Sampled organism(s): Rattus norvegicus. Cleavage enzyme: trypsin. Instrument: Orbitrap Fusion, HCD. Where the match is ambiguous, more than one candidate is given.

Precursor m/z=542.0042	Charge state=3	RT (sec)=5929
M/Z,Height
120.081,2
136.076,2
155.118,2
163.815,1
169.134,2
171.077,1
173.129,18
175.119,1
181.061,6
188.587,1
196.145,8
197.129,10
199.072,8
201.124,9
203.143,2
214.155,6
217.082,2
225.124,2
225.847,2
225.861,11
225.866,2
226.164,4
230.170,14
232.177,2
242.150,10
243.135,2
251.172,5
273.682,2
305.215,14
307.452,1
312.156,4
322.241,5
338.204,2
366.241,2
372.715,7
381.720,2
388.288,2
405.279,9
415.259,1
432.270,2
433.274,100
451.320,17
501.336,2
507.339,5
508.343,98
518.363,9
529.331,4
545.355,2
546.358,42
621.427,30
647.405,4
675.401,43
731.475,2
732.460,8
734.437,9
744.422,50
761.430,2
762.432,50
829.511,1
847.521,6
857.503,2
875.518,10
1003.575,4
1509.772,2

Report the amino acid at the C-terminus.
Lysine, i.e. K.

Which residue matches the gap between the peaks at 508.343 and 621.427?
The match is leucine or isoleucine (L/I): gap 113.084, residue mass 113.084.

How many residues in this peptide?
Its length is 9 residues.

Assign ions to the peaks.
b1 at 433.274 | y2 at 508.343 | b4-H2O at 744.422 | b4 at 762.432 | b3 at 675.401 | b2 at 546.358 | y3 at 621.427 | internal SL-CO at 173.129 | y1 at 451.320 | intact tag at 305.215 | internal LQ at 242.150 | b5 at 875.518 | a1 at 405.279 | a4 at 734.437 | a2 at 518.363 | internal SL at 201.124 | y4-NH3 at 732.460 | internal ES-H2O at 199.072 | internal LQ-CO at 214.155 | a5 at 847.521 | a3 at 647.405 | b6 at 1003.575 | b2-NH3 at 529.331 | y1^2+ at 226.164 | b5-H2O at 857.503 | internal ES at 217.082 | internal IE-H2O at 225.124 | internal IE at 243.135 | y4-H2O at 731.475

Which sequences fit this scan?
(tmtpro)-QIESLQLGK(tmtpro)
How sure: 99%
Also possible: -